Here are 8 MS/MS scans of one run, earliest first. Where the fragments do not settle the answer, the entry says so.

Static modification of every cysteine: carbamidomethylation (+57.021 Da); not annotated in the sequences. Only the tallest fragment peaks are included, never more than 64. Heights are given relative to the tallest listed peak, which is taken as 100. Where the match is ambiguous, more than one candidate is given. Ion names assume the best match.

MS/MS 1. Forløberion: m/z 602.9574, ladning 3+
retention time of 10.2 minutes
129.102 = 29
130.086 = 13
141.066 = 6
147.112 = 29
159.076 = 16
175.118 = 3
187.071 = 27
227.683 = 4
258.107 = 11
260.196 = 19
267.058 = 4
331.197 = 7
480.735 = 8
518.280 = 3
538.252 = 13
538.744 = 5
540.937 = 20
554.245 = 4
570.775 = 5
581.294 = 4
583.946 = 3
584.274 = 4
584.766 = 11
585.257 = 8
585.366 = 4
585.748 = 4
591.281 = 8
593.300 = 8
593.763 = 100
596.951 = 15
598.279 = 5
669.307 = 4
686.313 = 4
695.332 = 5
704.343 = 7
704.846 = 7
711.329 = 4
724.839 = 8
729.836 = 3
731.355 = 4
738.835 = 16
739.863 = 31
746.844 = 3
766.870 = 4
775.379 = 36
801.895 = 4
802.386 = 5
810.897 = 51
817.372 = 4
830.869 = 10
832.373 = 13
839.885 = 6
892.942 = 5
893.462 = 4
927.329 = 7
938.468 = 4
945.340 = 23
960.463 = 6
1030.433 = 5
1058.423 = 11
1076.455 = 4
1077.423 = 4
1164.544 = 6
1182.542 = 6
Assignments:
129.102  y1-H2O
130.086  y1-NH3
147.112  y1
159.076  a2
187.071  b2
258.107  b3
331.197  y3
540.937  y17 3+
583.946  y18 3+
596.951  precursor-H2O 3+
686.313  b15-H2O 2+
704.343  y14 2+
704.846  y14 2+ isotope
729.836  b16-H2O 2+
731.355  y15-NH3 2+
738.835  b16 2+
739.863  y15 2+
766.870  y16-NH3 2+
775.379  y16 2+
801.895  y17-H2O 2+
802.386  y17-NH3 2+
810.897  y17 2+
Candidate sequences:
1) GEAAAERPGEAAVASSPSK, carrying a sodium ion in place of a proton (+21.982 Da) at an undetermined site 40%

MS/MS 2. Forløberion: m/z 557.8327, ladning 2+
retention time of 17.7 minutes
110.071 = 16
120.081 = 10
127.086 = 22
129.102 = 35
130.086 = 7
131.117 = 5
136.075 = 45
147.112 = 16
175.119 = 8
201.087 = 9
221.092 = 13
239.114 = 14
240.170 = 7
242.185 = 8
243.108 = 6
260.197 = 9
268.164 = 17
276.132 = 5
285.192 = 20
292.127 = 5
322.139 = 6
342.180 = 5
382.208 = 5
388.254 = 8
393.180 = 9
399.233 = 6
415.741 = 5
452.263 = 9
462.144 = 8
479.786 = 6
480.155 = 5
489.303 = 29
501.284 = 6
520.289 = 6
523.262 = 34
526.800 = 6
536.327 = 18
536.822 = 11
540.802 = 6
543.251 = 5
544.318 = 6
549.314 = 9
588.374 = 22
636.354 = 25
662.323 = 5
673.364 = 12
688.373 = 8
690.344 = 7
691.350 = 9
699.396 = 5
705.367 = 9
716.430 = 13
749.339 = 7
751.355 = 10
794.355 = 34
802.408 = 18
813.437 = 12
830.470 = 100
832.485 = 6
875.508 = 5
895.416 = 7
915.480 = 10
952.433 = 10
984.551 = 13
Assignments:
129.102  y1-H2O
130.086  y1-NH3
147.112  y1
242.185  y2-H2O
260.197  y2
268.164  b2-NH3
285.192  b2
342.180  int. NQV
382.208  b3-NH3
388.254  y3
399.233  b3
415.741  y7 2+
489.303  y4
501.284  y8 2+
549.314  precursor-NH3 2+
588.374  y5
699.396  y6-NH3
716.430  y6
813.437  y7-NH3
830.470  y7
984.551  y8-NH3
Candidate sequences:
1) LK(+43.01)NQVTQLK 85%
2) (+43.01)-LKNQVTQLK 5%
Localization is not certain.
Formula: C48H87N15O15; Monoisotopic mass: 1113.6506 Da; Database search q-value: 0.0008

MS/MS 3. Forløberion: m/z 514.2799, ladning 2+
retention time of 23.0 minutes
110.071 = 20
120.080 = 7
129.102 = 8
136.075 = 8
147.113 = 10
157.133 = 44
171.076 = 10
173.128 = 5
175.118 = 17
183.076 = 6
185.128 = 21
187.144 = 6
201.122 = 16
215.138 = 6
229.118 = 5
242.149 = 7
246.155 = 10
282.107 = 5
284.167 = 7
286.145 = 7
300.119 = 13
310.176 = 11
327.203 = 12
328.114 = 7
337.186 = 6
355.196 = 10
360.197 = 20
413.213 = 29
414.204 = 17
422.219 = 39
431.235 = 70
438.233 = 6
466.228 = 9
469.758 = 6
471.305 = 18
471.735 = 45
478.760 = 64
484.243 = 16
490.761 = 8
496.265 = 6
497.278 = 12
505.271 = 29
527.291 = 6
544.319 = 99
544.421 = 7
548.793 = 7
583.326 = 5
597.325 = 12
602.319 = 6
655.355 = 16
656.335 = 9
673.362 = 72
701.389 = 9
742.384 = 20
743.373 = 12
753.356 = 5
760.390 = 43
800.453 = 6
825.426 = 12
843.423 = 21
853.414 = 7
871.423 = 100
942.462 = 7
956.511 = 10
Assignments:
157.133  a2
171.076  int. T(-18.01)S
175.118  y1
185.128  b2
246.155  y2
282.107  int. T(-18.01)SE-H2O
300.119  int. T(-18.01)SE
327.203  a4
337.186  y6 2+
355.196  b4
360.197  y3
413.213  y8-H2O 2+
414.204  y4-NH3
422.219  y8 2+
431.235  y4
466.228  b5-H2O
469.758  y9-H2O 2+
478.760  y9 2+
484.243  b5
505.271  precursor-H2O 2+
527.291  y5-NH3
544.319  y5
597.325  b6
655.355  y6-H2O
656.335  y6-NH3
673.362  y6
742.384  y7-H2O
743.373  y7-NH3
760.390  y7
825.426  y8-H2O
843.423  y8
956.511  y9
Candidate sequences:
1) ALT(-18.01)SELANAR 85%
2) ALTS(-18.01)ELANAR 5%
Localization is not certain.
Formula: C43H74N14O15; Monoisotopic mass: 1026.5458 Da

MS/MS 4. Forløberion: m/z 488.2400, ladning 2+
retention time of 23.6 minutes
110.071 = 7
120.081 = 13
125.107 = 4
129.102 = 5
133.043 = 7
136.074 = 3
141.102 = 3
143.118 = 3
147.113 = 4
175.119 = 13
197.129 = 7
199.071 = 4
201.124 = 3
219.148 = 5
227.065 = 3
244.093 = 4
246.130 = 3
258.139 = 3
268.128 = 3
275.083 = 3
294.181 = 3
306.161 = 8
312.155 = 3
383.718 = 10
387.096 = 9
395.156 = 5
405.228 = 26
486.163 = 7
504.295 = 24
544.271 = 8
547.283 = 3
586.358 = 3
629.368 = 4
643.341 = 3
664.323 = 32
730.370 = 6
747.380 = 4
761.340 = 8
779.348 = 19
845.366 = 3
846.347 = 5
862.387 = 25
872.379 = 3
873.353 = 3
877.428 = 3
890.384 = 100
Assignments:
133.043  imm C(cam)
175.119  y1
197.129  b2
306.161  y2
312.155  b3
405.228  y3
504.295  y4
664.323  y5
761.340  y6-H2O
779.348  y6
845.366  y7-NH3
862.387  y7
Candidate sequences:
1) LT(-18.01)DCVVMR 85%
Formula: C40H70N12O12S2; Monoisotopic mass: 974.4678 Da; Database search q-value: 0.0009

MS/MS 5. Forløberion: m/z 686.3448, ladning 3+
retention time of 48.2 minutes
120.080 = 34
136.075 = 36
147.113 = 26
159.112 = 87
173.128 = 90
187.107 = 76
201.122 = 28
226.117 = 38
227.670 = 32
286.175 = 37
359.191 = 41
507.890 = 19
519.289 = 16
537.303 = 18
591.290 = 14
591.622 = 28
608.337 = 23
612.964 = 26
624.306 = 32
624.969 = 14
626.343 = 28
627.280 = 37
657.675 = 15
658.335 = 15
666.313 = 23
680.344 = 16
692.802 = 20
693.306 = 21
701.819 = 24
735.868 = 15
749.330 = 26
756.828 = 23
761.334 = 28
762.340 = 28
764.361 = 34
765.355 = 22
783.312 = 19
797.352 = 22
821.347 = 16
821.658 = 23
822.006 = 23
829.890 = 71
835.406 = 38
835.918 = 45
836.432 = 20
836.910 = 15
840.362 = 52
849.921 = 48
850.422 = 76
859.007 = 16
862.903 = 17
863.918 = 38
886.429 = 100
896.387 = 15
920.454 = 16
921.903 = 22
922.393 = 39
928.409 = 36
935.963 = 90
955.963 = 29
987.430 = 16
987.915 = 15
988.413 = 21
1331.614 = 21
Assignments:
147.113  y1
159.112  a2
187.107  b2
286.175  b3
359.191  y3
591.290  y16 3+
591.622  y16 3+ isotope
680.344  precursor-H2O 3+
735.868  b14 2+
764.361  y14 2+
829.890  y15 2+
849.921  b16 2+
850.422  b16 2+ isotope
886.429  y16 2+
935.963  y17 2+
955.963  b18 2+
Candidate sequences:
1) SVVLMSHLGRPDGVPMPDK plus a sodium ion in place of a proton (+21.982 Da), site not determined 40%

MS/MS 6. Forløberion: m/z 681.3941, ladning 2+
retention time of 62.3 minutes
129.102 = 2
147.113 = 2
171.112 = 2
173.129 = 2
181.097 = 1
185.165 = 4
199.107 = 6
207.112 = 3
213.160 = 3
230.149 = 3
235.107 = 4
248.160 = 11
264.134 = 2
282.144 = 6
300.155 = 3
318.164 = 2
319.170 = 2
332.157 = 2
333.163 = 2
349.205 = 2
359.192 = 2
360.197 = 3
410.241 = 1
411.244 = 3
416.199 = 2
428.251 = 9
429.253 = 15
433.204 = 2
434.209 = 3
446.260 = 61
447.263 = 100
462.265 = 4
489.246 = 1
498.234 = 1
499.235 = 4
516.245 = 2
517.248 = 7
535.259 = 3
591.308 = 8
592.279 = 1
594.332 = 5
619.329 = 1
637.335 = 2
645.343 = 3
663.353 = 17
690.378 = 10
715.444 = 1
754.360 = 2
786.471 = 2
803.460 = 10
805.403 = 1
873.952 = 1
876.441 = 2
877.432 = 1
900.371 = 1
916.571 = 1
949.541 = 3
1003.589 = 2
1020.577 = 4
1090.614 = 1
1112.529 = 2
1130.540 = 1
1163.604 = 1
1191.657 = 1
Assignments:
129.102  y1-H2O
147.113  y1
171.112  b2
715.444  y7
786.471  y8
949.541  y9
1020.577  y10
1191.657  y11
Candidate sequences:
1) VAK(+43.01)AYAALAALEK 40%

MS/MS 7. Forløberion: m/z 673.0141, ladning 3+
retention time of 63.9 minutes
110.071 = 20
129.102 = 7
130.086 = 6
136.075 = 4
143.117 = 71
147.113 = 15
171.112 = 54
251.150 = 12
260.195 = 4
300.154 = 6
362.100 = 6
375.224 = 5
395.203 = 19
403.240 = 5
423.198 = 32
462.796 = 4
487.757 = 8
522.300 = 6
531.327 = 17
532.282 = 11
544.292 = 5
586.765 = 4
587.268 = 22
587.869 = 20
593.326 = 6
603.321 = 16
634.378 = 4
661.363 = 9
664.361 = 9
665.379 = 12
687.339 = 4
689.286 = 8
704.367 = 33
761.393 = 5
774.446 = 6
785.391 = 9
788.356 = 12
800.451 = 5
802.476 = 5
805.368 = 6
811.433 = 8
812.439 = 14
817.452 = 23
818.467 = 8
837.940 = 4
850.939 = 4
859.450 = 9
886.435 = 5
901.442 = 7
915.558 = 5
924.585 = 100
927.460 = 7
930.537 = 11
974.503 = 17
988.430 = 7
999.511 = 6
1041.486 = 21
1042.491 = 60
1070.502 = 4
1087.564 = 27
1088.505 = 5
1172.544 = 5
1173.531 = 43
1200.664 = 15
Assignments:
136.075  imm Y
143.117  a2
171.112  b2
300.154  b3
403.240  y3
532.282  y4
603.321  y5
687.339  y6-NH3
689.286  int. PGQEYN
704.367  y6
817.452  y7
850.939  y15-NH3 2+
859.450  y15 2+
930.537  y8
988.430  b9
Candidate sequences:
1) GLEPGQEYNVLLTAEK(+43.01)GR 85%
Formula: C87H141N25O30; Monoisotopic mass: 2016.0276 Da; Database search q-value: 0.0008

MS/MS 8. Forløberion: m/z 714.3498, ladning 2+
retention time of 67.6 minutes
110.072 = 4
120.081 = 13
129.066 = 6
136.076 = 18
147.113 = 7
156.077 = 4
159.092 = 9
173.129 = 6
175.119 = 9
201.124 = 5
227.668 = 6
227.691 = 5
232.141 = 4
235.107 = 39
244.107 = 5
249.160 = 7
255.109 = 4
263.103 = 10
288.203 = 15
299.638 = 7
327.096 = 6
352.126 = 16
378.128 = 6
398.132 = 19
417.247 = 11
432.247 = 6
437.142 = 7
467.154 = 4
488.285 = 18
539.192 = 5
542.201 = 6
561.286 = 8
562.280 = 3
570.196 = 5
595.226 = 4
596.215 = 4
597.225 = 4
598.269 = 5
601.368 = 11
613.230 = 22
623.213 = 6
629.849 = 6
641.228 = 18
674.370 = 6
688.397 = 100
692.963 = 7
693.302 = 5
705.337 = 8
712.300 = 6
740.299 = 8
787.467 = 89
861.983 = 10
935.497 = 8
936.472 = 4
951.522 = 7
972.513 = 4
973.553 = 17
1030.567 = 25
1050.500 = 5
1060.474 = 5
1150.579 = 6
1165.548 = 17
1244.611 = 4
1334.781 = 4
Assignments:
129.066  b2
159.092  imm W
173.129  int. SL-CO
175.119  y1
201.124  int. SL
244.107  int. GW
288.203  y2
327.096  int. GD(-18.01)GD
398.132  b5
417.247  y3
437.142  b6-H2O
488.285  y4
601.368  y5
641.228  b7
688.397  y6
705.337  precursor-H2O 2+
712.300  a8
740.299  b8
787.467  y7
973.553  y8
1030.567  y9
Candidate sequences:
1) AGD(-18.01)GDGWVSLAELR 45%
2) AGDGD(-18.01)GWVSLAELR 45%
Localization is not certain.

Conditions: Taxonomy: Homo sapiens. Proteomic analysis of colon biopsy tissue from ulcerative colitis patients, comparing responders and non-responders to infliximab, and severe versus mild disease without infliximab history. The aim is to identify candidate drug targets and predictors of non-response to infliximab. Sample details: material: colon biopsy tissue; clinical group: severe ulcerative colitis; treatment: none (no infliximab history). Proteolysis was carried out with trypsin. Instrument: Orbitrap Exploris 480 (fragmentation by HCD).